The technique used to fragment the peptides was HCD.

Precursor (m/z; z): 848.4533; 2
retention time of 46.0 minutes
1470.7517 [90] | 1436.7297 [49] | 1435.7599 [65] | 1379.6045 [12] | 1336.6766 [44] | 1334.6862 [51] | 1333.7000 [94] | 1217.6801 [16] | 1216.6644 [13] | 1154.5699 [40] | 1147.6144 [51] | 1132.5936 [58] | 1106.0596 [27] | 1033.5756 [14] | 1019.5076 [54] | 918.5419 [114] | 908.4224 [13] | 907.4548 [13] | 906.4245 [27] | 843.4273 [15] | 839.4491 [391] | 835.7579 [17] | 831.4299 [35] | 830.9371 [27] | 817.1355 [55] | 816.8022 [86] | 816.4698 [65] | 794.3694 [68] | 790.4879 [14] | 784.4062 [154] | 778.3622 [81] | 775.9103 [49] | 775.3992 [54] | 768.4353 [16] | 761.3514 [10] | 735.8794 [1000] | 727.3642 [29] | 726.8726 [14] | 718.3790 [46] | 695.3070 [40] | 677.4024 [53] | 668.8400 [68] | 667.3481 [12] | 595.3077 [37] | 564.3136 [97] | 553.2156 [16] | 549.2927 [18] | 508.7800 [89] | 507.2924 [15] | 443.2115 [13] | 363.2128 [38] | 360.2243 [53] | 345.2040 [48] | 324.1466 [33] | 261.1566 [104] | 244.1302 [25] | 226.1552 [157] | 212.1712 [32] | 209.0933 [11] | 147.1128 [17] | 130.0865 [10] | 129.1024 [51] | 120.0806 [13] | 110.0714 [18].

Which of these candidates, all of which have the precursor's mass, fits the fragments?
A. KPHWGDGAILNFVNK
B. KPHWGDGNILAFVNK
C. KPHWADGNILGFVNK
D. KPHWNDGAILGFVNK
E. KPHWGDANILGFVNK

Select D (KPHWNDGAILGFVNK).

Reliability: 0.99
Peaks accounted for: 110.0714 -> immonium H, 120.0806 -> immonium F, 129.1024 -> y1-18, 130.0865 -> y1-17, 147.1128 -> y1, 226.1552 -> b2, 244.1302 -> y2-17, 261.1566 -> y2, 324.1466 -> int. HW, 345.2040 -> b3-18, 360.2243 -> y3, 363.2128 -> b3, 507.2924 -> y4, 508.7800 -> y10-17(2+), 549.2927 -> b4, 553.2156 -> int. HWND, 564.3136 -> y5, 595.3077 -> b11(2+), 667.3481 -> y12(2+), 668.8400 -> b12(2+), 677.4024 -> y6, 718.3790 -> b13(2+), 726.8726 -> y13-18(2+), 727.3642 -> y13-17(2+), 735.8794 -> y13(2+), 775.3992 -> b14(2+), 778.3622 -> b6, 784.4062 -> y14(2+), 790.4879 -> y7, 839.4491 -> p-18(2+), 906.4245 -> b8, 918.5419 -> y9, 1019.5076 -> b9, 1033.5756 -> y10, 1132.5936 -> b10, 1147.6144 -> y11, 1333.7000 -> y12, 1336.6766 -> b12, 1435.7599 -> b13, 1470.7517 -> y13